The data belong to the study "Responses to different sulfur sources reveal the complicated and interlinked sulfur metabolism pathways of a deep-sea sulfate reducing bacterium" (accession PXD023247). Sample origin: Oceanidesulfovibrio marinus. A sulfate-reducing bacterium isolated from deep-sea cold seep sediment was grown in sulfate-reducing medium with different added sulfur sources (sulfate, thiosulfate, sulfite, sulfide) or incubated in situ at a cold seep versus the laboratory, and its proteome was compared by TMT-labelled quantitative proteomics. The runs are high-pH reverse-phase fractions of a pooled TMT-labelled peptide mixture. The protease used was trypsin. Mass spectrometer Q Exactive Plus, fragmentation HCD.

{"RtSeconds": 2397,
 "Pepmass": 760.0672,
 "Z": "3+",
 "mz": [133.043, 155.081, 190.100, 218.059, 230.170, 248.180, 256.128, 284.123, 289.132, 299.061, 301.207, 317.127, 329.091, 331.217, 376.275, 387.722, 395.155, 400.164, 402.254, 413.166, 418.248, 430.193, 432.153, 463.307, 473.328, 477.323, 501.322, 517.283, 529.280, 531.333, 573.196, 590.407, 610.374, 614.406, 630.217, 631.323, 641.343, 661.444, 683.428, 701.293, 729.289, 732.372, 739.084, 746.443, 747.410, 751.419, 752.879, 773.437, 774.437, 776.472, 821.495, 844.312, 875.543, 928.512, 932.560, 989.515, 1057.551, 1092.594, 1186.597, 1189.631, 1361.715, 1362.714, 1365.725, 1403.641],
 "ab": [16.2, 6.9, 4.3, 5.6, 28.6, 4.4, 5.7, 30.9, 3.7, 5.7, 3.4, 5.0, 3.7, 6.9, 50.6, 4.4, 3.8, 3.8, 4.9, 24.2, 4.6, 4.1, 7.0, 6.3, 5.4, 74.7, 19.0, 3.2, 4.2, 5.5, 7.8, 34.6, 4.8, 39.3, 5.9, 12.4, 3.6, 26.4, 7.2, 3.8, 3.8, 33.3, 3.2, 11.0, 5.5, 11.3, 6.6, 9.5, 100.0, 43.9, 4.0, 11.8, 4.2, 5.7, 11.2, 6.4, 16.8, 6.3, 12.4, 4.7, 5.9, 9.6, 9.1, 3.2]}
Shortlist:
1. [TMT6plex]-ATVLC[Carbamidomethyl]PGEEC[Carbamidomethyl]GVDALTK[TMT6plex]: 99%
Matched intensity: 73%
Bond coverage: 15 of 16
Annotation: 133.043 (Imm-C(cam)), 155.081 (int PG), 218.059 (int C[Carbamidomethyl]G), 230.170 (tag ion), 284.123 (int PGE), 301.207 (b1), 317.127 (int C[Carbamidomethyl]GV), 376.275 (y1), 402.254 (b2), 413.166 (int PGEE), 432.153 (int C[Carbamidomethyl]GVD), 473.328 (a3), 477.323 (y2), 501.322 (b3), 573.196 (int PGEEC[Carbamidomethyl]), 590.407 (y3), 614.406 (b4), 630.217 (int PGEEC[Carbamidomethyl]G), 661.444 (y4), 746.443 (a5), 752.879 (y12^2), 774.437 (b5), 776.472 (y5), 875.543 (y6), 928.512 (b7), 932.560 (y7), 1057.551 (b8), 1092.594 (y8), 1186.597 (b9), 1403.641 (b11)